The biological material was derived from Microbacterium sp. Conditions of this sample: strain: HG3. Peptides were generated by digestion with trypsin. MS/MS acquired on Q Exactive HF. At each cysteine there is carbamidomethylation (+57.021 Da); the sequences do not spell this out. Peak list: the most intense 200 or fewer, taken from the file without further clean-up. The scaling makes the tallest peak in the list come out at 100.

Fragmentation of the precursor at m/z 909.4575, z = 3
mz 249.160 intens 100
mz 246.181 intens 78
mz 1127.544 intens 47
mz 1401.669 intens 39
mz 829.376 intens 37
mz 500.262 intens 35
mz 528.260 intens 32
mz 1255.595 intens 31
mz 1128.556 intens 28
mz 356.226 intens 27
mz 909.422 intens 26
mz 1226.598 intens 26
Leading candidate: YLGGHSDVLGGAVVFADDRFFEQVK
Reliability: probable
Modified residues: none | Calculated mass: 2725.3500 Da | Backbone bonds with an ion: 6 of 24 | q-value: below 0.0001 | Measured neutral mass: 2725.351 Da | Residues whose order the peaks leave open: Y1-H5, S6-V8, L9-A12, F15-Q23, V24-K25
Explained peaks: a2 (249.160) | y2 (246.181) | b12 (1127.544) | y11 (1401.669) | b8 (829.376) | a5 (500.262) | b5 (528.260) | b12 13C (1128.556) | y3-H2O (356.226) | b13 (1226.598)